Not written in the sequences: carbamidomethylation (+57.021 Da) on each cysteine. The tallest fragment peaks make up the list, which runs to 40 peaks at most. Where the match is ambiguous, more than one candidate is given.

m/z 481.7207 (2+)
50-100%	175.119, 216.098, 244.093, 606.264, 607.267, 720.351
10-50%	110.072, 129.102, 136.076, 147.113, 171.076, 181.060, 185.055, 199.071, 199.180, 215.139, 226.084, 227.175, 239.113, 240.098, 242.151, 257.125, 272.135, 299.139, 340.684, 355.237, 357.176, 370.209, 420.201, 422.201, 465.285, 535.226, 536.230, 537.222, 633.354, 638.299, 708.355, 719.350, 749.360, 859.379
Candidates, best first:
- NEIADMNR - near certain
Calculated monoisotopic mass: 961.4287 Da
Mass error: -2.0 ppm
Intensity explained: 39%
Bond coverage: 5 of 7
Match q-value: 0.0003
From protein: Keratin, type II cytoskeletal 7 (KRT7, Q29S21)
Location: 307-314
Organism: Bos taurus
Neutral mass: 961.427 Da
Fragment matches:
175.119: y1
216.098: a2
226.084: b2-H2O
244.093: b2
272.135: y2-NH3
357.176: b3
420.201: y3
535.226: y4
606.264: y5
719.350: y6

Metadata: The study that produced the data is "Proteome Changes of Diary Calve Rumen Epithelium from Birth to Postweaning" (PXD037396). Origin (species): Bos taurus. Conditions of this sample: strain: Holstein; material: rumen epithelium. The peptides come from proteins digested with trypsin. The instrument in this experiment was Q Exactive HF; ions were fragmented by HCD.